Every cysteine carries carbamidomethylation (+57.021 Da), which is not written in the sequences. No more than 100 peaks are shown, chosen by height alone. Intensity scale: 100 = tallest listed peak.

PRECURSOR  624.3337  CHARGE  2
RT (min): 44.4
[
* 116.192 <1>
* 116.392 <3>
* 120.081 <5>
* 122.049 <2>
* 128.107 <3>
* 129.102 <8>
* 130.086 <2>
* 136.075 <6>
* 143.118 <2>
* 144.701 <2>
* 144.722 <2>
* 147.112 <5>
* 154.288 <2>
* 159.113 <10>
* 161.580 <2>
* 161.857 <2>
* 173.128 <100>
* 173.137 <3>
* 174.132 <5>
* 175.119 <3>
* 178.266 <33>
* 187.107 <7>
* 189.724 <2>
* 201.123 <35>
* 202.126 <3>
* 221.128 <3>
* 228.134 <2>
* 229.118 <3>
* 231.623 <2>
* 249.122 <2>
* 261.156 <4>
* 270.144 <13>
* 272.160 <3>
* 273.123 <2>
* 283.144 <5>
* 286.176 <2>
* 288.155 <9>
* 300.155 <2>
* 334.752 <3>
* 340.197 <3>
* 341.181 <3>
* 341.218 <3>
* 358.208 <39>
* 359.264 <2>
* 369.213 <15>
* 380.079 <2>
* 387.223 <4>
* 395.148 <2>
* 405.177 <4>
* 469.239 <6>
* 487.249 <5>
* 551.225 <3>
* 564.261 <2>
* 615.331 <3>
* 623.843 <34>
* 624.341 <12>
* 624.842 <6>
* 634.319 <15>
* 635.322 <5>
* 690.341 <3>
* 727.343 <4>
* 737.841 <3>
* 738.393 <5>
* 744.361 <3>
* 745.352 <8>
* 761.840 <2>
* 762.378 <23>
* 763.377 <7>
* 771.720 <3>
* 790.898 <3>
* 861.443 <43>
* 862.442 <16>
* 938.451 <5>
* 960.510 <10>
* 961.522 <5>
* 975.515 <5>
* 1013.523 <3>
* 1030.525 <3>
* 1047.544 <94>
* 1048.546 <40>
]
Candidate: TVSVVQFEPNK
Probability: 99%
Also possible: -
Calculated mass: 1246.6558 Da | Precursor error: -2.3 ppm | Share of listed intensity explained: 74% | Bonds covered: 9 of 10 | From protein: Glycine--tRNA ligase (GARS1, A0A096NXT2) | Protein positions: 490-500 | Measured neutral mass: 1246.653 Da | Stretches of unproven order: T1-V2
Identified fragments: {"120.08": "immonium F", "129.10": "y1-H2O", "130.09": "y1-NH3", "147.11": "y1", "159.11": "int VS-CO", "173.13": "a2", "174.13": "a2 isotope", "187.11": "int VS", "201.12": "b2", "202.13": "b2 isotope", "228.13": "int VQ", "261.16": "y2", "270.14": "b3-H2O", "286.18": "int VSV", "288.16": "b3", "340.20": "y3-H2O", "341.18": "y3-NH3", "358.21": "y3", "369.21": "b4-H2O", "387.22": "b4", "405.18": "int QFE", "469.24": "y4-H2O", "487.25": "y4", "615.33": "prec-H2O++", "634.32": "y5", "635.32": "y5 isotope", "744.36": "y6-H2O", "745.35": "y6-NH3", "762.38": "y6", "763.38": "y6 isotope", "861.44": "y7", "862.44": "y7 isotope", "960.51": "y8", "1030.53": "y9-NH3", "1047.54": "y9", "1048.55": "y9 isotope"}

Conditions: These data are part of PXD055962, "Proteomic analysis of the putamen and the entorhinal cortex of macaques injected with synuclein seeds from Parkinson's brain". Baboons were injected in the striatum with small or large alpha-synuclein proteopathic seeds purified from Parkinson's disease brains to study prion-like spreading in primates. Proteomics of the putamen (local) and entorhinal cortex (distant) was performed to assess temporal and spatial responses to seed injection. Recorded for this sample: organism: Papio (baboon). Digestion of the proteins employed trypsin. Instrument: Orbitrap Fusion Lumos; fragmentation: HCD.